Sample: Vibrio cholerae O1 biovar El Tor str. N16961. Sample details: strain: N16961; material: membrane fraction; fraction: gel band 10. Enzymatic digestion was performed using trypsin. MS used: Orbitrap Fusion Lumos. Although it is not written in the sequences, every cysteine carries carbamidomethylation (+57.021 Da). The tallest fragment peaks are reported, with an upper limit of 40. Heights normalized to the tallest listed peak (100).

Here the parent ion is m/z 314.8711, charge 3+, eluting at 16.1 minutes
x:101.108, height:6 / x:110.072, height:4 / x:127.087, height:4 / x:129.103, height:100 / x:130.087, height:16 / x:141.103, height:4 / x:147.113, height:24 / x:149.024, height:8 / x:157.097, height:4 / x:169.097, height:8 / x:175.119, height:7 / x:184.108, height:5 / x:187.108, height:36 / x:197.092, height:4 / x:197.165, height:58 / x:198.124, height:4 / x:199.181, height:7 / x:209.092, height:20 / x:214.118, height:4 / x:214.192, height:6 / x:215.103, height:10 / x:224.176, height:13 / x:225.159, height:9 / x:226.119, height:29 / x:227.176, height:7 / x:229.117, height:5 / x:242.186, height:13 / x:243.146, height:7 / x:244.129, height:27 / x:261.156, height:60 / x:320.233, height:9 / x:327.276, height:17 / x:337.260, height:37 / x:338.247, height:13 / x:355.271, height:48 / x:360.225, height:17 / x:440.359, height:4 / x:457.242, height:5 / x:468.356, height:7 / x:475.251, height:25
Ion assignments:
* 147.113 = y1
* 261.156 = y2
* 360.225 = y3
* 475.251 = y4
* 242.186 = b2
* 355.271 = b3
* 468.356 = b4
* 129.103 = y1-18
* 130.087 = y1-17
* 243.146 = y2-18
* 244.129 = y2-17
* 457.242 = y4-18
* 224.176 = b2-18
* 225.159 = b2-17
* 337.260 = b3-18
* 338.247 = b3-17
* 101.108 = a1
* 214.192 = a2
* 327.276 = a3
* 440.359 = a4
* 187.108 = DV-28 internal
* 199.181 = LL-28 internal
* 214.118 = VN internal
* 215.103 = DV internal
* 227.176 = LL internal
* 229.117 = LD internal
Rank 1: KLLLDVNK
Match confidence: 0.99
Error: +0.5 ppm | Explained intensity: 76% | Species: Vibrio cholerae